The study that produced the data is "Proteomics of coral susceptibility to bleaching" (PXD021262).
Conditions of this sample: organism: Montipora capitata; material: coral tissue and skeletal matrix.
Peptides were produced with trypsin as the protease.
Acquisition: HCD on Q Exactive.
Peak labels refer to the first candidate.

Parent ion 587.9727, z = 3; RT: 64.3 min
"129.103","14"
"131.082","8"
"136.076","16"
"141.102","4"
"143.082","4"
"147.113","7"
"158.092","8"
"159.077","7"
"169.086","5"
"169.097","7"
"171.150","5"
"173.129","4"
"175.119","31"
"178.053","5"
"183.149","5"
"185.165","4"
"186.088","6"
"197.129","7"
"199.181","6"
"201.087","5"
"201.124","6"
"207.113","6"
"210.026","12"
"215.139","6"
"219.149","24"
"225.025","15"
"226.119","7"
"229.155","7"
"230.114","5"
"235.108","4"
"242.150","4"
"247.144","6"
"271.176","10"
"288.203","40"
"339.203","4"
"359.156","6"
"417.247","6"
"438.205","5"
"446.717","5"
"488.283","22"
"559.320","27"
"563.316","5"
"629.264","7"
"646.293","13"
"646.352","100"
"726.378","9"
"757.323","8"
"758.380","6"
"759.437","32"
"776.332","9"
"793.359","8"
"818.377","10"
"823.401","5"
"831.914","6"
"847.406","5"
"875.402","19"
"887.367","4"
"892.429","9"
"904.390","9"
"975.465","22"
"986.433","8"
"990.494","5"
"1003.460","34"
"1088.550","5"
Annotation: 175.119 y(1) +R, 288.203 y(2) +L, 417.247 y(3) +E, 488.283 y(4) +A, 559.320 y(5) +A, 646.352 y(6) +S, 759.437 y(7) +I, 758.380 y(14)^2+, 831.914 y(15)^2+ +F, 247.144 b(2) +VF, 818.377 b(7), 875.402 b(8) +G, 438.205 b(8)^2+, 1003.460 b(9) +Q, 158.092 y(1)-NH3, 271.176 y(2)-NH3, 823.401 y(15)-NH3^2+, 986.433 b(9)-NH3, 219.149 a(2), 847.406 a(8), 975.465 a(9), 131.082 internal-SA-CO, 143.082 internal-AA, 159.077 internal-SA, 173.129 internal-IS-CO, 186.088 internal-GQ, 201.087 internal-AE, 201.124 internal-IS, 230.114 internal-SAA, 242.150 internal-QI, 359.156 internal-SAAE
Assignment: VFDREGNGQISAAELR [fairly high, 90%]
PTMs: none
Elemental formula: C74H120N24O26
Monoisotopic mass: 1760.8806 Da
Mass error: +8.9 ppm
Intensity explained: 67%
Bonds covered: 11 of 15
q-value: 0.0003
Residues whose order the peaks leave open: D3-N7